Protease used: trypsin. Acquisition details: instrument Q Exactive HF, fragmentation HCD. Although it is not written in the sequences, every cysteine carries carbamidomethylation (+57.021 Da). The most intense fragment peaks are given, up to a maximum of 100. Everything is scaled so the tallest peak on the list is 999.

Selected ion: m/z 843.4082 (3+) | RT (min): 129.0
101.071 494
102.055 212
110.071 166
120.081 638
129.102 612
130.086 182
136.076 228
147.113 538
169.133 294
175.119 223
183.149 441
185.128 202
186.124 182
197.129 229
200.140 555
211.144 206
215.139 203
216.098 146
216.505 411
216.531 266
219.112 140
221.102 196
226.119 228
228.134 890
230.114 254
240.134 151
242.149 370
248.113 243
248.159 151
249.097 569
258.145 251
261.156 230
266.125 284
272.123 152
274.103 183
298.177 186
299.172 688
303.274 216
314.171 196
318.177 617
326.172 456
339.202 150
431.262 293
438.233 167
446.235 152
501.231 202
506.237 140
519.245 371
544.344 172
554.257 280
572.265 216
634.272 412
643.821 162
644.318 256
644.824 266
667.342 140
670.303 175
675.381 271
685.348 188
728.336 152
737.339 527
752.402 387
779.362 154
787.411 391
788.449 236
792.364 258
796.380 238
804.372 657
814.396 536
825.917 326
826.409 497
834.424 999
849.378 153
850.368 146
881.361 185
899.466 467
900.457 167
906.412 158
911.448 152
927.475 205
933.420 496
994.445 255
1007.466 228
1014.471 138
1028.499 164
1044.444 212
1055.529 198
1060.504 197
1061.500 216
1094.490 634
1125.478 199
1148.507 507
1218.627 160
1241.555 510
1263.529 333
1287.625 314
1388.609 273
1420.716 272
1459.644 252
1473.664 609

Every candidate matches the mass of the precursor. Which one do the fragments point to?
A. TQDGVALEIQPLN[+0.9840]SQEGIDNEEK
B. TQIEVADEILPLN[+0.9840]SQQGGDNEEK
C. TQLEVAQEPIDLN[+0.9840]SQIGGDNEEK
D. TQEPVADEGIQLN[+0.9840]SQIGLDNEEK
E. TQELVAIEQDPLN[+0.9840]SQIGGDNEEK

A, namely TQDGVALEIQPLN[+0.9840]SQEGIDNEEK. Compare the matched b and y ions: 16 for A, 4 for B, 4 for C, 5 for D and 4 for E.

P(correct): 99%
Labelled peaks:
228.134 → int GVA
804.372 → y7
129.102 → y1-H2O
1473.664 → y13
147.113 → y1
814.396 → b8
737.339 → y13^2
1148.507 → y10
933.420 → y8
101.071 → immonium Q
326.172 → int PLN[+0.9840]
634.272 → y5
519.245 → y4
1263.529 → y11
554.257 → b6-H2O
792.364 → y14-H2O^2
230.114 → b2
258.145 → y2-H2O
796.380 → b8-H2O
572.265 → b6
1044.444 → y9-NH3
102.055 → immonium E
927.475 → b9
501.231 → b5
1055.529 → b10
314.171 → int ALE
685.348 → b7
130.086 → y1-NH3
670.303 → int PLN[+0.9840]SQE
272.123 → int DGV
728.336 → y13-H2O^2
339.202 → int IQP
667.342 → b7-H2O